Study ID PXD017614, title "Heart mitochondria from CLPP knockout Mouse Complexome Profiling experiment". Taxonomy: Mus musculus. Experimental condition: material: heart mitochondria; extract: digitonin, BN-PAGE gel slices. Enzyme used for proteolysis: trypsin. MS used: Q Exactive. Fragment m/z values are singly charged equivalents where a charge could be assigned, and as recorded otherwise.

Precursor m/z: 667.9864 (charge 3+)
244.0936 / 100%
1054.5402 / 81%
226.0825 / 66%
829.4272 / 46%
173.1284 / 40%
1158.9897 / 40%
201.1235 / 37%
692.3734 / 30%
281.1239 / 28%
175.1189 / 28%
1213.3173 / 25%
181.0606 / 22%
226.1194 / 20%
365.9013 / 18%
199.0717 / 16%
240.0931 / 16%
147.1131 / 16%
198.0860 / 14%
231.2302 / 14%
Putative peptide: ENMASLQSSPQHQELFR
Conf.: 90%
Chemical formula: C84H132N26O29S
Theoretical neutral mass: 2000.9374 Da
Error: -0.0 ppm
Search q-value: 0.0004
Source protein: Very long-chain specific acyl-CoA dehydrogenase, mitochondrial (Acadvl, P50544)
Residues: 617-633
Organism: Mus musculus
Neutral mass: 2000.937 Da
Order not shown by the fragments: E1-N2, M3-S9, P10-Q11, Q13-F16
Marked peaks:
m/z 173.1284: SL-CO internal
m/z 175.1189: y1
m/z 201.1235: SL internal
m/z 226.0825: b2-H2O
m/z 226.1194: PQ internal
m/z 244.0936: b2
m/z 692.3734: y5
m/z 829.4272: y6
m/z 1054.5402: y8